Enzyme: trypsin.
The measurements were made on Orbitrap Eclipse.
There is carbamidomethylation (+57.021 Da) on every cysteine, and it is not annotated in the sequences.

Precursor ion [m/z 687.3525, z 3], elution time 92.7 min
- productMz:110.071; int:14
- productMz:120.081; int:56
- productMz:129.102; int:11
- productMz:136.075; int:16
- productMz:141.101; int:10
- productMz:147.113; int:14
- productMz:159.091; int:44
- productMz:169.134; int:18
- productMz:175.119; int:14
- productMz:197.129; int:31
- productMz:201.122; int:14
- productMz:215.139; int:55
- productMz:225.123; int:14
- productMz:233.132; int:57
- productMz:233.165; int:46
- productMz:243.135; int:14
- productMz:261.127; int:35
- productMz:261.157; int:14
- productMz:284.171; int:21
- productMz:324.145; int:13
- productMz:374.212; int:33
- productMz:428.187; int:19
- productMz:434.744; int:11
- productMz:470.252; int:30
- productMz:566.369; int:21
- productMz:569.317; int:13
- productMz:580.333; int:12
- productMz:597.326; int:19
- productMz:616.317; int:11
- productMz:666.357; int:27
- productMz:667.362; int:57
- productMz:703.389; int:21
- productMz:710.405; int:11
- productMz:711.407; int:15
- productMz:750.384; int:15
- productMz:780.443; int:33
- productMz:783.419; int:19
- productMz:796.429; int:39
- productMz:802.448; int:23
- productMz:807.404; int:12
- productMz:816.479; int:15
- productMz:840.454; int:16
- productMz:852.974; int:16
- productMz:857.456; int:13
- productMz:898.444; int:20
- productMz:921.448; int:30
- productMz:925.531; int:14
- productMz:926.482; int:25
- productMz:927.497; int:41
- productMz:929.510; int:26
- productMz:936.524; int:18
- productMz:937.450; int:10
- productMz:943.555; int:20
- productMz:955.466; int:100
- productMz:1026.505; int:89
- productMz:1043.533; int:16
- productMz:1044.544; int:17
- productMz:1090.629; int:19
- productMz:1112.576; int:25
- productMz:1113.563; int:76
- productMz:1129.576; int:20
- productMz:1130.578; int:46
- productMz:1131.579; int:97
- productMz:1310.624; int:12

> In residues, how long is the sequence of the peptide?
19 amino acid residues.

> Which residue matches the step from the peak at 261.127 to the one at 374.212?
The residue mass of leucine or isoleucine (L/I) is 113.084, which matches the gap of 113.085.

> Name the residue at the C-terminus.
The residue is lysine (K).

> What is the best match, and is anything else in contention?
M[+15.9949]LLTAGFGNLAGDVDVWHK [fairly confident]

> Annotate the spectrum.
imm. H (110.071) | imm. F (120.081) | y1-H2O+ (129.102) | y1+ (147.113) | imm. W (159.091) | b2-CH4SO+ (197.129) | a2+ (233.132) | b2+ (261.127) | y2+ (284.171) | b3+ (374.212) | y3+ (470.252) | y4+ (569.317) | b7+ (750.384) | y6+ (783.419) | b8+ (807.404) | b9-CH4SO+ (857.456) | y7+ (898.444) | b9+ (921.448) | y8-H2O+ (937.450) | y8+ (955.466) | y9+ (1026.505)